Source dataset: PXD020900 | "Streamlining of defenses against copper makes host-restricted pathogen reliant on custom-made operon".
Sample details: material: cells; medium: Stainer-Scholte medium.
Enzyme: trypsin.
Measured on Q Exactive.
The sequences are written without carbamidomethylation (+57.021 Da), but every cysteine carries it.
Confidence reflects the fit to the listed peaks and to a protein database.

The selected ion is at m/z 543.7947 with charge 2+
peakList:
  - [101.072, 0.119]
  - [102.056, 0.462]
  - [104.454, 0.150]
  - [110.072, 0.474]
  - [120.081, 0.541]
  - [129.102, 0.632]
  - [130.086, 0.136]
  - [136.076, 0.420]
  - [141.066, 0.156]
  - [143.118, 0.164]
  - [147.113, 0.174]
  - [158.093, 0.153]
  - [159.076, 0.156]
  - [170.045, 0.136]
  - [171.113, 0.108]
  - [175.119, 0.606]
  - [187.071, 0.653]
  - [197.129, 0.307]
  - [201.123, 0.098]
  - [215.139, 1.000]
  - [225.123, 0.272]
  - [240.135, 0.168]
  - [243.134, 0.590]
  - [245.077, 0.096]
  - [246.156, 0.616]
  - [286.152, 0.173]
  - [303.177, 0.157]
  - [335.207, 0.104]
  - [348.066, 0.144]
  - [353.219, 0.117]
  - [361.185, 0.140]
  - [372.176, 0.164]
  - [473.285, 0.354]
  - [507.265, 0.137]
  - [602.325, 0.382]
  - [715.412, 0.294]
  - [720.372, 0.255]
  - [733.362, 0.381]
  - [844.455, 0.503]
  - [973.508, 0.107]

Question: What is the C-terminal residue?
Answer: R, that is, arginine.

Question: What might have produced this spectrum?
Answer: LEEIEGIGAR
Estimated confidence: near certain, 99%

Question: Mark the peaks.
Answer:
* 175.119 = y1 +R
* 246.156 = y2 +A
* 303.177 = y3 +G
* 473.285 = y5 +GI
* 602.325 = y6 +E
* 715.412 = y7 +I
* 844.455 = y8 +E
* 973.508 = y9 +E
* 243.134 = b2 +LE
* 372.176 = b3 +E
* 158.093 = y1-NH3
* 286.152 = y3-NH3
* 225.123 = b2-H2O
* 215.139 = a2
* 143.118 = internal GI-CO
* 159.076 = internal EG-CO
* 171.113 = internal GI
* 187.071 = internal EG
* 102.056 = imm. E